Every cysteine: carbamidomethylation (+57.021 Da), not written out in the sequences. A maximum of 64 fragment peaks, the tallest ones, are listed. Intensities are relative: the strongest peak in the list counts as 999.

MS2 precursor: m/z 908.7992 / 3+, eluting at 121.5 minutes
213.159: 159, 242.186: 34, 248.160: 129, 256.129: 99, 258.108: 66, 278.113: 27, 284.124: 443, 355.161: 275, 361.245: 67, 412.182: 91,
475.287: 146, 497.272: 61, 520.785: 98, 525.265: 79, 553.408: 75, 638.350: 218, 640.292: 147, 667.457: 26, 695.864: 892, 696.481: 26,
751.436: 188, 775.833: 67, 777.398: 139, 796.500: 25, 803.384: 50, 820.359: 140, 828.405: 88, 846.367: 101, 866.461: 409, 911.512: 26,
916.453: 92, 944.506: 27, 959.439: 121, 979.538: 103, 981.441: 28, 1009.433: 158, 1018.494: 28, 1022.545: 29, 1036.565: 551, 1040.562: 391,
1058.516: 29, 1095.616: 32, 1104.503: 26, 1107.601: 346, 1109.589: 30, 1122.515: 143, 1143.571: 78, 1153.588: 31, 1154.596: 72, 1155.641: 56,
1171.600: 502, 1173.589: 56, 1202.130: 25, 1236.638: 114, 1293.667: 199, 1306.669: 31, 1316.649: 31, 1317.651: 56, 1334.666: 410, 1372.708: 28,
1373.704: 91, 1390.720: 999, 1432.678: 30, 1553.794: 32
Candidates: {"IVIKVNEDEMYPGEAGIDIYNLTK": "secure"}
PTMs: none
Chemical formula: C122H194N28O40S
Calculated monoisotopic mass: 2723.3728 Da
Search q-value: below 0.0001
Taxon: Escherichia coli
Order taken from the database: I1-V2, I3-V5, T23-K24
What each peak is: 1390.720 = y13, 695.864 = y13++, 1036.565 = y9, 1171.600 = b10, 284.124 = internal PGE, 1334.666 = b11, 866.461 = y7, 1040.562 = b9, 1107.601 = y10, 355.161 = internal PGEA, 638.350 = y5, 1293.667 = y12, 751.436 = y6, 213.159 = b2, 475.287 = y4, 777.398 = y14++, 248.160 = y2, 1236.638 = y11, 979.538 = y8, 520.785 = b9++, 412.182 = internal PGEAG, 1373.704 = y13-NH3, 525.265 = internal PGEAGI, 553.408 = b5, 361.245 = y3, 258.108 = internal GEA, 1317.651 = b11-NH3, 242.186 = internal IK, 1553.794 = y14, 1153.588 = b10-H2O, 1306.669 = a11, 1316.649 = b11-H2O, 1022.545 = b9-H2O, 1372.708 = y13-H2O, 278.113 = internal YN, 911.512 = b8, 667.457 = b6, 796.500 = b7

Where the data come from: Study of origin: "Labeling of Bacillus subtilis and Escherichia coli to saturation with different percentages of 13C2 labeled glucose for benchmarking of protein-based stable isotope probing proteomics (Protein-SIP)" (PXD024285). Species listed for the study: Escherichia coli and Bacillus subtilis subsp. subtilis 6051-HGW. Conditions of this sample: strain: K12; material: cells; medium: M9 minimal medium with glucose; treatment: glucose-2-13C labeling; dose: 0% 13C2 glucose (natural abundance). The protein sample was treated with trypsin for digestion. MS instrument: Q Exactive Plus | fragmentation: HCD.